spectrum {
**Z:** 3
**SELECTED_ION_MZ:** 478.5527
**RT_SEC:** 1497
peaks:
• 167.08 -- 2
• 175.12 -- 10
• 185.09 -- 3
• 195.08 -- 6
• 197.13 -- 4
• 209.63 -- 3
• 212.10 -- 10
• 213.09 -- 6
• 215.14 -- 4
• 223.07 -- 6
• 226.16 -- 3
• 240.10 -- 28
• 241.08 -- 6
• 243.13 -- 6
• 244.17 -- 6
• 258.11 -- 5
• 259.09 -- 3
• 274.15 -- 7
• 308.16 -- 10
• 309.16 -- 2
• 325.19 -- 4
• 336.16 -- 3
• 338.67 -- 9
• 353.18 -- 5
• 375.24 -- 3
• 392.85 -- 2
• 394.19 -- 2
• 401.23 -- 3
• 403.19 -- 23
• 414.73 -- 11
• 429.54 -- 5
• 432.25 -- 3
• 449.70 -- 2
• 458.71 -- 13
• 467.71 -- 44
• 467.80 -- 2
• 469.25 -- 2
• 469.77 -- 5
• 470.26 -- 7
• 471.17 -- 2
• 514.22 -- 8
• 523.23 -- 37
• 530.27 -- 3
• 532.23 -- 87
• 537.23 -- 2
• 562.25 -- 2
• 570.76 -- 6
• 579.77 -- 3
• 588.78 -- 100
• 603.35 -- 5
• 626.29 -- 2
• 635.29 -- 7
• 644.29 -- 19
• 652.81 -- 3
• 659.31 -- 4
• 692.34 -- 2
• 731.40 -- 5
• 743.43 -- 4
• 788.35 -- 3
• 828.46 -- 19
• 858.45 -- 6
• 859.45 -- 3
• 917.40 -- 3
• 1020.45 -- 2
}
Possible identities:
1) EQLEEEEESRR, 99%
PTMs: none
Calculated mass: 1432.6430 Da
Precursor neutral mass: 1432.636 Da
Order taken from the database: S9-R10
Matched peaks: y_1+ at 175.12; y_3++ at 209.63; internal LE-CO at 215.14; b_2-H2O+ at 240.10; internal LE at 243.13; b_2+ at 258.11; internal EE at 259.09; y_4++ at 274.15; y_5++ at 338.67; b_3-H2O+ at 353.18; y_9+++ at 392.85; y_6-H2O++ at 394.19; y_3-NH3+ at 401.23; y_6++ at 403.19; y_7-H2O++ at 458.71; y_7++ at 467.71; y_8-H2O++ at 523.23; y_4-NH3+ at 530.27; y_8++ at 532.23; y_9-H2O++ at 579.77; y_9++ at 588.78; y_10-NH3++ at 644.29; y_10++ at 652.81; y_5-NH3+ at 659.31; y_6-NH3+ at 788.35; y_7-NH3+ at 917.40
Likely also present: KPQLDVTR, 2+, precursor 478.78. Ions: b_2+ at 226.16; y_3+ at 375.24; y_5+ at 603.35; y_6+ at 731.40; y_7+ at 828.46

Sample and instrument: The sample was obtained from Cricetulus griseus. Conditions of this sample: strain: CHO-K1 (monoclonal antibody producing); material: cells; medium: SFM-II; treatment: 37 °C (no shift). Digested with trypsin. Instrument and fragmentation method: Orbitrap Eclipse, HCD.